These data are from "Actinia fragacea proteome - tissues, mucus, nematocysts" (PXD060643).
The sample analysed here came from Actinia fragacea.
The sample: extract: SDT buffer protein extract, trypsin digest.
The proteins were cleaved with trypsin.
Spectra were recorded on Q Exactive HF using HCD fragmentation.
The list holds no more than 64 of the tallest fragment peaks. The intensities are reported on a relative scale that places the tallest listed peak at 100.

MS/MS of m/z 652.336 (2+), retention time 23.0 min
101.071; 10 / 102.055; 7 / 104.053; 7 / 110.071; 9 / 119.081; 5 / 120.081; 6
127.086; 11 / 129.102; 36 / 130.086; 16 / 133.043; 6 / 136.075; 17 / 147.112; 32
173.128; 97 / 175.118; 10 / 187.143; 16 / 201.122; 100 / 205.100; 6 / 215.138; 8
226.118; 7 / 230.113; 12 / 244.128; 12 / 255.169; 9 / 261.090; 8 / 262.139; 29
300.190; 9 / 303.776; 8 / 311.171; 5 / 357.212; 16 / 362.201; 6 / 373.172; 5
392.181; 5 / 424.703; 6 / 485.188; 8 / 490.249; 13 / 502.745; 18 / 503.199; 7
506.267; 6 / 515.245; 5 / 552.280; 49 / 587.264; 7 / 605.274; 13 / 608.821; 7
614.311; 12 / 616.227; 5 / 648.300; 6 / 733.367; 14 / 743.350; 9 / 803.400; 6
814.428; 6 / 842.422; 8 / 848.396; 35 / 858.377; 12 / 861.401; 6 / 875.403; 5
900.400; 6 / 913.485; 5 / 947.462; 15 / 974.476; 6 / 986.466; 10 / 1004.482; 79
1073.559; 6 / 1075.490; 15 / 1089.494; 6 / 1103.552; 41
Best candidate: SLVGVDKDVEDK
Probability: 99%
PTMs: none
Elemental formula: C55H94N14O22
Theoretical neutral mass: 1302.6667 Da
Share of listed intensity explained: 69%
Backbone bonds with an ion: 10 of 11
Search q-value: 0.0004
From protein: Reticulocalbin-3 (LOC116294961, A0A6P8HQ76)
Neutral mass: 1302.657 Da
Order not shown by the fragments: V9-E10
Explained peaks: 102.055 is E immonium; 129.102 is y1-H2O; 130.086 is y1-NH3; 147.112 is y1; 173.128 is a2; 201.122 is b2; 244.128 is y2-H2O; 262.139 is y2; 300.190 is b3; 357.212 is b4; 373.172 is y3-H2O; 424.703 is y7++; 490.249 is y4; 502.745 is y9++; 552.280 is y10++; 587.264 is y5-H2O; 605.274 is y5; 608.821 is y11++; 733.367 is y6; 814.428 is b8; 848.396 is y7; 947.462 is y8; 986.466 is y9-H2O; 1004.482 is y9; 1103.552 is y10